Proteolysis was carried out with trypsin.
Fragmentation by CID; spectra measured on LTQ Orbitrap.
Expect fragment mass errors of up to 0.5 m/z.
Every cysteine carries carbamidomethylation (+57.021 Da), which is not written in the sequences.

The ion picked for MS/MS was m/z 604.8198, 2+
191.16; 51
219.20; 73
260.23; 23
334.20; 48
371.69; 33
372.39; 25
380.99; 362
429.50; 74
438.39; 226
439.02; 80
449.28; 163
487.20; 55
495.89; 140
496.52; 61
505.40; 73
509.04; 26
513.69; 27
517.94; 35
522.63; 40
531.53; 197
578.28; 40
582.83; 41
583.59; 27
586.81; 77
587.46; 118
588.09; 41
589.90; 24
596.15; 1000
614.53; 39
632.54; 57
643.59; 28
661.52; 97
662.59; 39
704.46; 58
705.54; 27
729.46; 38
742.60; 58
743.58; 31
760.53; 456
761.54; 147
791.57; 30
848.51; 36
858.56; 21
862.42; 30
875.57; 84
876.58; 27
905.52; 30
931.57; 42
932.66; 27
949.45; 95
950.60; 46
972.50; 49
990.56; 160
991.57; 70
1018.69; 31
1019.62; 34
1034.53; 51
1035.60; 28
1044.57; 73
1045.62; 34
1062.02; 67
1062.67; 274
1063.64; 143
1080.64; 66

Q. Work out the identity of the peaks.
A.
| m/z | ion |
|---|---|
| 260.23 | y2 |
| 505.40 | y5 |
| 661.52 | y6 |
| 760.53 | y7 |
| 380.99 | y7^2 |
| 875.57 | y8 |
| 438.39 | y8^2 |
| 990.56 | y9 |
| 495.89 | y9^2 |
| 531.53 | y10^2 |
| 219.20 | b2 |
| 334.20 | b3 |
| 449.28 | b4 |
| 704.46 | b6 |
| 791.57 | b7 |
| 848.51 | b8 |
| 949.45 | b9 |
| 1062.67 | b10 |
| 742.60 | y7-H2O |
| 858.56 | y8-NH3 |
| 972.50 | y9-H2O |
| 931.57 | b9-H2O |
| 191.16 | a2 |
| 596.15 | parent-H2O^2 |
| 662.59 | y6 13C |
| 705.54 | b6 13C |
| 761.54 | y7 13C |
| 876.58 | y8 13C |
| 932.66 | b9-H2O 13C |
| 950.60 | b9 13C |
| 991.57 | y9 13C |
| 1063.64 | b10 13C |

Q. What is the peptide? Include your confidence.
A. FADDVRSGTLK
Probability: 0.99
Could also be: none